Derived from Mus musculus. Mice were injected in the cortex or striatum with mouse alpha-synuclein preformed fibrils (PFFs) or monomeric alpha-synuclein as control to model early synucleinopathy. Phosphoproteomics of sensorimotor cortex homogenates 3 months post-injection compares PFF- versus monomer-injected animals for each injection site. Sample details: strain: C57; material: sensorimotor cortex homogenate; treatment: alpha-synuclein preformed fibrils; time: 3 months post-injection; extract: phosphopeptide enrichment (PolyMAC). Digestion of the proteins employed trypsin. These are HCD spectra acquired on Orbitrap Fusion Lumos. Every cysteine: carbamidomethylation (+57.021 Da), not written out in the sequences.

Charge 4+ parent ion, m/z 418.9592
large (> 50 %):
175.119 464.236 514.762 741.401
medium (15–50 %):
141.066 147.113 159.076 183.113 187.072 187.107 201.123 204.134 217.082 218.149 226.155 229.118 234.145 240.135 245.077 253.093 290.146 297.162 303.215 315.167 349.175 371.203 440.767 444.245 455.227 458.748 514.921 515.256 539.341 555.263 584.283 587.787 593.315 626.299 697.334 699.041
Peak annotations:
147.113 → y1 +K
303.215 → y2 +R
539.341 → y4 +HV
741.401 → y6 +SD
371.203 → y6^2
464.236 → y8^2 +GE
514.762 → y9^2 +T
229.118 → b2 +ID
455.227 → y8-H2O^2
201.123 → a2
Sequences that fit:
- IDESSLTGESDHVRK	near certain, 99%
Precursor error: +0.8 ppm | From protein: Calcium-transporting ATPase (Atp2b3, Q0VF55) | Species: Mus musculus | Observed mass: 1671.808 Da | Order taken from the database: I1-D2, E3-L6, G8-E9, S10-D11, H12-V13